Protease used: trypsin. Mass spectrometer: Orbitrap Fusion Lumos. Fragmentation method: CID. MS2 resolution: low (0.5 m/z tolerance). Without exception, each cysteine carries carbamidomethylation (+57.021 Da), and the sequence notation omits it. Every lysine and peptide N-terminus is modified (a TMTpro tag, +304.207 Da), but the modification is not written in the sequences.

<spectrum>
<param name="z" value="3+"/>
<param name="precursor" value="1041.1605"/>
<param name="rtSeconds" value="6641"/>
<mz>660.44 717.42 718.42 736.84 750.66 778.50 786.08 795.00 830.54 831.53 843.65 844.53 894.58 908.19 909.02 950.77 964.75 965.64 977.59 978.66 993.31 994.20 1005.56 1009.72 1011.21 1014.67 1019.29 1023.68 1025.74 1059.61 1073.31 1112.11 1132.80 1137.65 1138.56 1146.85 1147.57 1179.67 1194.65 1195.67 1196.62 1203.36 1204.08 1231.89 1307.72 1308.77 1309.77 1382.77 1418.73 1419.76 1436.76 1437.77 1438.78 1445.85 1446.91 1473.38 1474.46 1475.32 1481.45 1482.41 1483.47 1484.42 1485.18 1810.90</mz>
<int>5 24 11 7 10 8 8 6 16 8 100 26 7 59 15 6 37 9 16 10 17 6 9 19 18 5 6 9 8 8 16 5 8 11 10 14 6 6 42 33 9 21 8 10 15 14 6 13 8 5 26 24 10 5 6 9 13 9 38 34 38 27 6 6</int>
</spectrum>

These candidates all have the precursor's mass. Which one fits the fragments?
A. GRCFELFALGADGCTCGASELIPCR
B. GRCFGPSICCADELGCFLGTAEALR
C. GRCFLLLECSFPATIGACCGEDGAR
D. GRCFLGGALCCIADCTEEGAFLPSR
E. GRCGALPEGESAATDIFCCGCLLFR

B, i.e. GRCFGPSICCADELGCFLGTAEALR. Looking at matched b and y ions, we get 1 for A, 20 for B, 6 for C, 3 for D and 4 for E.

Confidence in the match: 99%
Ion assignments: y(7) (717.42); y(7) isotope (718.42); b(10)++ (750.66); b(11)++ (786.08); y(8) (830.54); y(8) isotope (831.53); b(12)++ (843.65); b(13)++ (908.19); b(14)++ (964.75); y(9) (977.59); y(9) isotope (978.66); b(15)++ (993.31); b(16)++ (1073.31); y(10) (1137.65); b(17)++ (1146.85); b(8) (1179.67); y(11) (1194.65); y(11) isotope (1195.67); b(18)++ (1203.36); b(19)++ (1231.89); y(12) (1307.72); y(12) isotope (1308.77); y(13)-H2O (1418.73); y(13) (1436.76); y(13) isotope (1437.77); b(24)++ (1474.46)